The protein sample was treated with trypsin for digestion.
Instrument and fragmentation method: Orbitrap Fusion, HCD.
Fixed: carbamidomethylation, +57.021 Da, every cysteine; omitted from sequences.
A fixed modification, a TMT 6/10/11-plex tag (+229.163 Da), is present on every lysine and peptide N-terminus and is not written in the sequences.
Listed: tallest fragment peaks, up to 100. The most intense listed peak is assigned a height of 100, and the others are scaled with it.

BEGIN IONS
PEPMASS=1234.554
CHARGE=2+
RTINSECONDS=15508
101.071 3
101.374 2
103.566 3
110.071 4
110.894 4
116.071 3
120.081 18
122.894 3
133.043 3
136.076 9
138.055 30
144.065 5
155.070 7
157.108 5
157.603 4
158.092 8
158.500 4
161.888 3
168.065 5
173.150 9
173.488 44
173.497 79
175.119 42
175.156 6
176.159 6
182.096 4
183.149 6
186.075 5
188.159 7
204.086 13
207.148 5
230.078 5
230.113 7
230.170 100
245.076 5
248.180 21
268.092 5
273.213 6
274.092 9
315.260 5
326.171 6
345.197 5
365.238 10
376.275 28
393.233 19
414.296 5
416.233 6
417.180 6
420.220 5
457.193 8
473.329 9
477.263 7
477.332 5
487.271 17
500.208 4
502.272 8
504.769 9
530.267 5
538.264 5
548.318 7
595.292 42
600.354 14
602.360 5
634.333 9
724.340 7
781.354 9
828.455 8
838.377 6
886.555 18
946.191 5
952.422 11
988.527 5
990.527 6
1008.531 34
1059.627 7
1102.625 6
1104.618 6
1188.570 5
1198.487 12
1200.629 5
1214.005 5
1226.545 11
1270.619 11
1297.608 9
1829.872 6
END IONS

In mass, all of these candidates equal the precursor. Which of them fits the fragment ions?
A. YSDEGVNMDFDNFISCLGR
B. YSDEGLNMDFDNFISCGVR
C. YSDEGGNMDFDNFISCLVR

YSDEGGNMDFDNFISCLVR, listed as C.

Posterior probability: 99%
Matched peaks:
immonium F	120.081
immonium C(cam)	133.043
immonium Y	136.076
y1-H2O	157.108
y1-NH3	158.092
y1	175.119
intact tag	230.170
a1	365.238
b1	393.233
b3	595.292
y5	634.333
b4	724.340
b5	781.354
b6	838.377
b7	952.422
y8-H2O	990.527
y8	1008.531
b9	1198.487
y10	1270.619